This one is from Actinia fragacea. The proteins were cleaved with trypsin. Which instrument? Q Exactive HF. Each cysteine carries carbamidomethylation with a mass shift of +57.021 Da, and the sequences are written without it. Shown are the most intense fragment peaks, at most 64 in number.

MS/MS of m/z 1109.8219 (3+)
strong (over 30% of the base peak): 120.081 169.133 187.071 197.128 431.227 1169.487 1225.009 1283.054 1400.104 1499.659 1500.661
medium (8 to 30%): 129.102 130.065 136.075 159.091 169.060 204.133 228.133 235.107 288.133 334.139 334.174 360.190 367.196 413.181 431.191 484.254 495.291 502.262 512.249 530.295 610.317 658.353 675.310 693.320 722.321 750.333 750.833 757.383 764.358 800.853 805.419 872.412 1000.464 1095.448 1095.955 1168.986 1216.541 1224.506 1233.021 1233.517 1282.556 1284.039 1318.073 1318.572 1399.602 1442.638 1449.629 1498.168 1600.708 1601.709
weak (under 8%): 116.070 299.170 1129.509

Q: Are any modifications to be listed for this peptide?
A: No, none.

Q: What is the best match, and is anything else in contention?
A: EGFPVYAVQFGGECWTGPESEQDFDKYGK
How sure: 99%
Other contenders: none

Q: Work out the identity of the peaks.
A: 120.08 is immonium F, 129.10 is y1-H2O, 136.08 is immonium Y, 159.09 is immonium W, 169.06 is b2-H2O, 169.13 is int(PV-CO), 187.07 is b2, 197.13 is int(PV), 204.13 is y2, 228.13 is int(VQ), 235.11 is int(YA), 288.13 is int(WT), 299.17 is int(AVQ), 334.14 is b3, 334.17 is int(VYA), 360.19 is int(PVY), 367.20 is y3, 413.18 is b4-H2O, 431.19 is b4, 431.23 is int(PVYA), 495.29 is y4, 512.25 is b5-H2O, 530.30 is int(PVYAV), 610.32 is y5, 658.35 is int(PVYAVQ), 675.31 is b6-H2O, 693.32 is b6, 750.33 is y13++, 750.83 is y13++ M+1, 757.38 is y6, 764.36 is b7, 800.85 is y14++, 872.41 is y7, 1000.46 is y8, 1095.45 is y19++, 1095.96 is y19++ M+1, 1129.51 is y9, 1168.99 is y20++, 1169.49 is y20++ M+1, 1216.54 is y10, 1224.51 is y21-NH3++, 1225.01 is y21-NH3++ M+1, 1233.02 is y21++, 1233.52 is y21++ M+1, 1282.56 is y22++, 1283.05 is y22++ M+1, 1318.07 is y23++, 1318.57 is y23++ M+1, 1399.60 is y24++, 1442.64 is y12, 1499.66 is y13, 1500.66 is y13 M+1, 1600.71 is y14, 1601.71 is y14 M+1